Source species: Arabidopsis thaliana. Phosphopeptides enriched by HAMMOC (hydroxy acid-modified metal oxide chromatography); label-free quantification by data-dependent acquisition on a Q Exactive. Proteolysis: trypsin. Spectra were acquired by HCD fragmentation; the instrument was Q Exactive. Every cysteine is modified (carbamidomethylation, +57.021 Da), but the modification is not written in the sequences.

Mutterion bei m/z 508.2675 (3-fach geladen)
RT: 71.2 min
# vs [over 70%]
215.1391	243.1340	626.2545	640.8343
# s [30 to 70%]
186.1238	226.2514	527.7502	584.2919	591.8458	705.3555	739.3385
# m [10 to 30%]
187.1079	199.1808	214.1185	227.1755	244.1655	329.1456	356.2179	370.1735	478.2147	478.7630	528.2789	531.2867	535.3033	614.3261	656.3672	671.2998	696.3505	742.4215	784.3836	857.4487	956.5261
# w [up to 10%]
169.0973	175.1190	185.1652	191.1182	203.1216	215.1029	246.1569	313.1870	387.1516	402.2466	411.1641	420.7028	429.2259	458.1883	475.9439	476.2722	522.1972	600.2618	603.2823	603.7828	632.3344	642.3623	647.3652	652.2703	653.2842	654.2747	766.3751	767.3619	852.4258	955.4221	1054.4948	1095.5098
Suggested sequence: IELLVDKT[Phospho]ENLR - 0.99
Mods: phosphorylation on T8
Formula: C63H112N17O24P
Error: +0.2 ppm
Share of listed intensity explained: 58%
Backbone bonds with an ion: 9 of 11
Neutral mass: 1521.781 Da
Stretches of unproven order: K7-T8, N10-L11
Fragment matches: 175.1190 y1; 402.2466 y3; 531.2867 y4; 420.7028 y6 2+; 955.4221 y7; 478.2147 y7 2+; 1054.4948 y8; 527.7502 y8 2+; 584.2919 y9 2+; 640.8343 y10 2+; 705.3555 y11 2+; 243.1340 b2; 356.2179 b3; 614.3261 y5-H3PO4; 742.4215 y6-H3PO4; 857.4487 y7-H3PO4; 429.2259 y7-H3PO4 2+; 478.7630 y8-H3PO4 2+; 535.3033 y9-H3PO4 2+; 591.8458 y10-H3PO4 2+; 656.3672 y11-H3PO4 2+; 696.3505 y11-H2O 2+; 215.1391 a2; 187.1079 int. VD-CO; 199.1808 int. LL-CO; 215.1029 int. VD; 227.1755 int. LL